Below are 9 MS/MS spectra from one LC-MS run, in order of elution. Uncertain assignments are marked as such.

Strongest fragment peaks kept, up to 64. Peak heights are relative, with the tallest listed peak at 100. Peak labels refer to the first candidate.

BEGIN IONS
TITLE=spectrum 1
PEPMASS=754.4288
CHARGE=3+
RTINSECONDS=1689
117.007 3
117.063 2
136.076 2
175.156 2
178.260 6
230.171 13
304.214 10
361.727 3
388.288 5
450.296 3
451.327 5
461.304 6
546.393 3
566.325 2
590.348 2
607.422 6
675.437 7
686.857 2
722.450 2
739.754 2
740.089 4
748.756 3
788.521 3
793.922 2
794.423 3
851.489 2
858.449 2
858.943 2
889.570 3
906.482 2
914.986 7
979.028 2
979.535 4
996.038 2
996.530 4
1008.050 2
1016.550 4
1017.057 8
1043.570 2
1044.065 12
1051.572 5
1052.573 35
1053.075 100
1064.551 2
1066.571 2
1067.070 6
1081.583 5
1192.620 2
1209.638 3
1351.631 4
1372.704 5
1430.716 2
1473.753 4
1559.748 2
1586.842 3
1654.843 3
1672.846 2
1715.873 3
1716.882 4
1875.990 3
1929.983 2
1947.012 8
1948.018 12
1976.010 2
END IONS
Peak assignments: 136.076 imm Y, 304.214 y2++, 361.727 y3++, 546.393 b2, 607.422 y2, 675.437 b3, 686.857 y8++, 722.450 y3, 748.756 precursor-NH3+++, 788.521 b4, 793.922 y10++, 794.423 y10++ M+1, 851.489 y4, 858.449 y11++, 889.570 b5, 1064.551 y6-NH3, 1081.583 y6, 1192.620 y7-NH3, 1209.638 y7, 1372.704 y8, 1473.753 y9, 1586.842 y10, 1654.843 b11, 1715.873 y11, 1716.882 y11 M+1
Peptide: IK[TMTpro]ELTYQTEEDRK[TMTpro], probability 0.99
Modified residues: a TMTpro tag on K2 and a TMTpro tag on K13
Theoretical neutral mass: 2260.2560 Da
Error: +3.8 ppm
Bond coverage: 9 of 12
Protein match: Myosin-7 (Myh7, Q91Z83)

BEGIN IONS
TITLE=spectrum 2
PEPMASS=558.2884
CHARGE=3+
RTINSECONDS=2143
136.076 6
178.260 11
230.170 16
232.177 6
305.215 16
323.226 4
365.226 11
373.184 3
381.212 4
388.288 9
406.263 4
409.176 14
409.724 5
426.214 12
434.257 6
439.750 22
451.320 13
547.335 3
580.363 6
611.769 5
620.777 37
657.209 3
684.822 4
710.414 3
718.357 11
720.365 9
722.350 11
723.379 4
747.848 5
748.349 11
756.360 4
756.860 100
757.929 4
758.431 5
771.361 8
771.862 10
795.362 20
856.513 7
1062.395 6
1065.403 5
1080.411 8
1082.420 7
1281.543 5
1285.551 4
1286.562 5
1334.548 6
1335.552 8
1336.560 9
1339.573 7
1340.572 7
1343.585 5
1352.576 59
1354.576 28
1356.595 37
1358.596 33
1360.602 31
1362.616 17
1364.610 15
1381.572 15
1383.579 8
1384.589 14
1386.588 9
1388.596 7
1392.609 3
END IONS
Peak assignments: 136.076 imm Y, 305.215 tag ion, 406.263 b1, 451.320 y1, 580.363 y2, 856.513 y4
Peptide: [TMTpro]-TNC[Carbamidomethyl]DLYEK[TMTpro] with a sodium ion in place of a proton (+21.982 Da) (unlocalised), probability 0.40

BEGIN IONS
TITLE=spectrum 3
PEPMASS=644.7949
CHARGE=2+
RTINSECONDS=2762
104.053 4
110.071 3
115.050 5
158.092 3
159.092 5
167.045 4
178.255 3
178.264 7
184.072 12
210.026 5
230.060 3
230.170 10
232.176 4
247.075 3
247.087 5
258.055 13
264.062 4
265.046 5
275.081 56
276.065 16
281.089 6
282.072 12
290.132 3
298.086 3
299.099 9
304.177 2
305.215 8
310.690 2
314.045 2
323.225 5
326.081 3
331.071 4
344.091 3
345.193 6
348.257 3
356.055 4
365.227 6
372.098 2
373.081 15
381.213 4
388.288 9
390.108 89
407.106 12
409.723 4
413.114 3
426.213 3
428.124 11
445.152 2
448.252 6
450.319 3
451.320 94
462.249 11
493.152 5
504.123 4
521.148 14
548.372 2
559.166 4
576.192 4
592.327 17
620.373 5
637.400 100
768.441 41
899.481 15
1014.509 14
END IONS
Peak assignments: 104.053 imm M, 159.092 imm W, 247.075 internal DM, 247.087 a2, 258.055 b2-NH3, 275.081 b2, 276.065 internal C[Carbamidomethyl]D, 305.215 tag ion, 372.098 b3-H2O, 373.081 b3-NH3, 390.108 b3, 407.106 internal C[Carbamidomethyl]DM, 451.320 y1, 493.152 a4, 504.123 b4-NH3, 521.148 b4, 620.373 y2-NH3, 637.400 y2, 768.441 y3, 899.481 y4, 1014.509 y5
Peptide: NC[Carbamidomethyl]DMMWK[TMTpro], probability 0.98
Modified residues: carbamidomethylation on C2 and a TMTpro tag on K7
Theoretical neutral mass: 1287.5735 Da
Error: +1.4 ppm
Bond coverage: 5 of 6
Protein match: Dihydropteridine reductase (Qdpr, Q8BVI4)

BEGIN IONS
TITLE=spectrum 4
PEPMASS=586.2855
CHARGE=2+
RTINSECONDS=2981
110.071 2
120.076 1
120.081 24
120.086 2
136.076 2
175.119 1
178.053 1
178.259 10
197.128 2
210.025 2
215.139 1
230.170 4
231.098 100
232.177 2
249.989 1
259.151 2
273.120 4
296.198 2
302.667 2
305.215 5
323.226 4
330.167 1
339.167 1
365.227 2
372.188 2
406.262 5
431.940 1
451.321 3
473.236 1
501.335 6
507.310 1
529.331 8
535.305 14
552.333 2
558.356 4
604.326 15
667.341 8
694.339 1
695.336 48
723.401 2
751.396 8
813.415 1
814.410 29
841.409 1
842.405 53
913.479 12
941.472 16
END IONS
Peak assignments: 120.081 imm F, 197.128 internal VP, 231.098 y2, 305.215 tag ion, 330.167 y3, 406.262 b1, 507.310 a2, 535.305 b2, 667.341 a3, 695.336 b3, 814.410 a4, 842.405 b4, 913.479 a5, 941.472 b5
Peptide: [TMTpro]-TEC[Carbamidomethyl]FVPD, probability 0.90
Modified residues: a TMTpro tag on the N-terminus and carbamidomethylation on C3
Theoretical neutral mass: 1170.5552 Da
Error: +1.1 ppm
Bond coverage: 5 of 6
Protein match: Myosin-6 (Myh6, Q02566)
Cleavage: one end was not made by the enzyme

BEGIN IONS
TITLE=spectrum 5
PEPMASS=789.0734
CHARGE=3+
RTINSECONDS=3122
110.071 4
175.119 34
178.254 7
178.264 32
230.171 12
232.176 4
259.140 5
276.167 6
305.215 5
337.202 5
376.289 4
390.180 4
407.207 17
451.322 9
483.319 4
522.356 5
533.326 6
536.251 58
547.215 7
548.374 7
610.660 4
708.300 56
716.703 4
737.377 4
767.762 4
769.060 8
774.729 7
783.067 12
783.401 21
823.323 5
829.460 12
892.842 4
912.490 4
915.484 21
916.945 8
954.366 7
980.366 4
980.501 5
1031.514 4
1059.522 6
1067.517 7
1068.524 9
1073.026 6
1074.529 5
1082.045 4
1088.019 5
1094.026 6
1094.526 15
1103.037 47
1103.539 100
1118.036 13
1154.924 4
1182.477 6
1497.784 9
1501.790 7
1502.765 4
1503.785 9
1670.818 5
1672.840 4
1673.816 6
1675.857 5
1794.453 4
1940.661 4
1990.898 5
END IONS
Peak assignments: 175.119 y1, 259.140 y2-NH3, 276.167 y2, 305.215 tag ion, 376.289 a1, 390.180 y3-NH3, 407.207 y3, 483.319 b3++, 533.326 b2, 536.251 y4, 708.300 y6, 783.067 precursor-H2O+++, 783.401 precursor-NH3+++, 823.323 y7, 829.460 b9++, 915.484 b11++, 916.945 y13++, 954.366 y8
Peptide: [TMTpro]-VEK[TMTpro]PVVEMDGDEMTR with a sodium ion in place of a proton (+21.982 Da); the site is not settled, probability 0.90
Protein match: Isocitrate dehydrogenase [NADP], mitochondrial (Idh2, P54071)

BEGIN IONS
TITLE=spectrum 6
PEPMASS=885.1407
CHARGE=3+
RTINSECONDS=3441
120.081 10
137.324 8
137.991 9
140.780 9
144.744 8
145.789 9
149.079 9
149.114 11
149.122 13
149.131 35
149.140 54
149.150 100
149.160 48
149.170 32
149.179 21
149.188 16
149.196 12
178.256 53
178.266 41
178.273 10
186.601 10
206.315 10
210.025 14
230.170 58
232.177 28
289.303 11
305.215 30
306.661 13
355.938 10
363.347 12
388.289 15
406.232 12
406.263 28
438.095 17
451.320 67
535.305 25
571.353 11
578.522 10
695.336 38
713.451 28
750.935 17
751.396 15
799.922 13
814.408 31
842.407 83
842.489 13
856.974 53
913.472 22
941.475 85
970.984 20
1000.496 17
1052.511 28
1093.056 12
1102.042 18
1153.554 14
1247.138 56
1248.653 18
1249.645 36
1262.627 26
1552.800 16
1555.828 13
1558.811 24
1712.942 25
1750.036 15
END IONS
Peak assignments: 120.081 imm F, 305.215 tag ion, 406.263 b1, 451.320 y1, 535.305 b2, 695.336 b3, 713.451 y3, 750.935 y7++, 799.922 y8-NH3++, 814.408 a4, 842.407 b4, 842.489 y4, 856.974 y9++, 941.475 b5, 970.984 b11++, 1000.496 internal PDD[Dehydrated]K[TMTpro]EE, 1052.511 b12++, 1093.056 b13-H2O++, 1102.042 b13++, 1153.554 b7, 1712.942 y9
Peptide: [TMTpro]-TEC[Carbamidomethyl]FVPDD[Dehydrated]K[TMTpro]EEYVK[TMTpro], probability 0.60; else [TMTpro]-TEC[Carbamidomethyl]FVPDDK[TMTpro]E[Dehydrated]EYVK[TMTpro], probability 0.30
The doubt is over which residue is modified.
Protein match: Myosin-6 (Myh6, Q02566)

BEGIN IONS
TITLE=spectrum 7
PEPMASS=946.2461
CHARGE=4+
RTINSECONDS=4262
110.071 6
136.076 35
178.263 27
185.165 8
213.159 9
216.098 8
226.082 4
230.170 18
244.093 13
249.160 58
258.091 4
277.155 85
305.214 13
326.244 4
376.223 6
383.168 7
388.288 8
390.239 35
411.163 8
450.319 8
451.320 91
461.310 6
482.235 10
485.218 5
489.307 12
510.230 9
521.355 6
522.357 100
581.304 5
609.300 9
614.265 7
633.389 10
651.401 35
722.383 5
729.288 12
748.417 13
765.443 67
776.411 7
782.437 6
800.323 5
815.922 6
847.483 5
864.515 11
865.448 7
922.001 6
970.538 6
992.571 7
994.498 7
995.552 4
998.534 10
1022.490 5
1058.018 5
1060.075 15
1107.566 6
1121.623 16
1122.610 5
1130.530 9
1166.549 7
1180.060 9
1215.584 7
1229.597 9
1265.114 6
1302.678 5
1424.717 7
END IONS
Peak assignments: 110.071 imm H, 136.076 imm Y, 185.165 internal IV-CO, 213.159 internal IV, 216.098 internal NE-CO, 226.082 internal NE-H2O, 244.093 internal NE, 249.160 a2, 258.091 internal PC[Carbamidomethyl], 277.155 b2, 305.214 tag ion, 326.244 internal LIV, 390.239 b3, 411.163 internal TDGH, 451.320 y1, 461.310 a4, 485.218 internal PC[Carbamidomethyl]GGL, 489.307 b4, 522.357 y2, 581.304 y8-H2O++, 614.265 internal PC[Carbamidomethyl]GGLE, 633.389 y3-H2O, 651.401 y3, 748.417 y4-NH3, 765.443 y4, 782.437 internal EGYK[TMTpro], 847.483 y5-NH3, 864.515 y5, 970.538 a9, 992.571 internal PLEGYK[TMTpro], 995.552 b15++, 998.534 b9, 1060.075 b16++
Peptide: YLIVVTDGHPLEGYK[TMTpro]EPC[Carbamidomethyl]GGLEDAVNEAK[TMTpro], probability 0.90
Modified residues: a TMTpro tag on K15, carbamidomethylation on C18 and a TMTpro tag on K29
Theoretical neutral mass: 3780.9530 Da
Error: +0.6 ppm
Bond coverage: 11 of 28
Protein match: Collagen alpha-1(VI) chain (Col6a1, Q04857)

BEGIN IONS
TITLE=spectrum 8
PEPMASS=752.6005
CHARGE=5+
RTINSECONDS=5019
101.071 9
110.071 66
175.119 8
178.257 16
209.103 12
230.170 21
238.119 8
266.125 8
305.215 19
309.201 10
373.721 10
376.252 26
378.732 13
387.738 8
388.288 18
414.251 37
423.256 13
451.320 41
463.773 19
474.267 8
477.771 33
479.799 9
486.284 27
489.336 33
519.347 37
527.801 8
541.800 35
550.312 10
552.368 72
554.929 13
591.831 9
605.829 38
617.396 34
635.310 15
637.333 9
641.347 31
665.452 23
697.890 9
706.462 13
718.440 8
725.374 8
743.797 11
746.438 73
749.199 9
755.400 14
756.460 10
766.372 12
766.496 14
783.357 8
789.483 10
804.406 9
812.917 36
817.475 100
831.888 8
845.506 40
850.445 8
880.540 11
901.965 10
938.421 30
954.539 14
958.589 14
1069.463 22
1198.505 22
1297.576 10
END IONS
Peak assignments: 101.071 imm Q, 110.071 imm H, 209.103 internal AH, 266.125 internal HQ, 305.215 tag ion, 376.252 b1, 451.320 y1, 477.771 b6++, 489.336 b2, 541.800 b7++, 552.368 y2, 605.829 b8++, 617.396 b3, 641.347 b9++, 665.452 y3, 697.890 b10++, 706.462 y7++, 718.440 a4, 746.438 b4, 749.199 precursor-NH3^5, 755.400 b11++, 766.496 y4, 789.483 a5, 804.406 b12-NH3++, 812.917 b12++, 817.475 b5, 850.445 y17+++, 880.540 y5, 954.539 b6
Peptide: [TMTpro]-ALQEAHQQALDDLQAEEDK[TMTpro]VNTLTK[TMTpro] with a calcium ion in place of two protons (+37.947 Da) (unlocalised), probability 0.90

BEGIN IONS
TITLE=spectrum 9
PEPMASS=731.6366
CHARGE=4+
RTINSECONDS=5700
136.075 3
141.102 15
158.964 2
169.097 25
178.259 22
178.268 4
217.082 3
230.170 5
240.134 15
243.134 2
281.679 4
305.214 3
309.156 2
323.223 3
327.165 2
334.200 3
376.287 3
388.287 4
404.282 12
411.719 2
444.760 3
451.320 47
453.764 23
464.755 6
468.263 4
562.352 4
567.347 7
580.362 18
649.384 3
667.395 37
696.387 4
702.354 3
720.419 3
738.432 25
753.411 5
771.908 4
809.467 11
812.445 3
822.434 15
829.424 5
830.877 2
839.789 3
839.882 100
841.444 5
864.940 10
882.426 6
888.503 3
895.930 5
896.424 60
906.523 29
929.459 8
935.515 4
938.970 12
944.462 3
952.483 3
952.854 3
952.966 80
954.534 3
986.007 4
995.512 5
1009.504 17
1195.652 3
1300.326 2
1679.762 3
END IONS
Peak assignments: 136.075 imm Y, 141.102 internal PA-CO, 169.097 internal PA, 217.082 internal SE, 240.134 internal PAA, 243.134 internal LE, 281.679 y2-H2O++, 305.214 tag ion, 327.165 internal PAAS, 334.200 y3++, 376.287 a1, 404.282 b1, 444.760 y6-H2O++, 451.320 y1, 453.764 y6++, 562.352 y2-H2O, 567.347 b2, 580.362 y2, 649.384 y3-H2O, 667.395 y3, 696.387 b3, 720.419 y4-H2O, 738.432 y4, 753.411 b4, 771.908 y11++, 809.467 y5, 822.434 b5-H2O, 829.424 y12++, 864.940 y13++, 888.503 y6-H2O, 906.523 y6, 929.459 y14++, 935.515 b6-H2O, 986.007 y15++, 1195.652 b8
Peptide: [TMTpro]-VYEGSILEADC[Carbamidomethyl]DILIPAASEK[TMTpro] with a sodium ion in place of a proton (+21.982 Da); the site is not settled, probability 0.90
Protein match: Glutamate dehydrogenase 1, mitochondrial (Glud1, P26443)

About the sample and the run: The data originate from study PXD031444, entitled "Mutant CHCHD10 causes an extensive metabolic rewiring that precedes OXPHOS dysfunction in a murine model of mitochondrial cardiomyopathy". Taxon: Mus musculus. Sample details: material: heart. The digesting enzyme was trypsin. The instrument was Orbitrap Fusion Lumos, and the fragmentation method was HCD.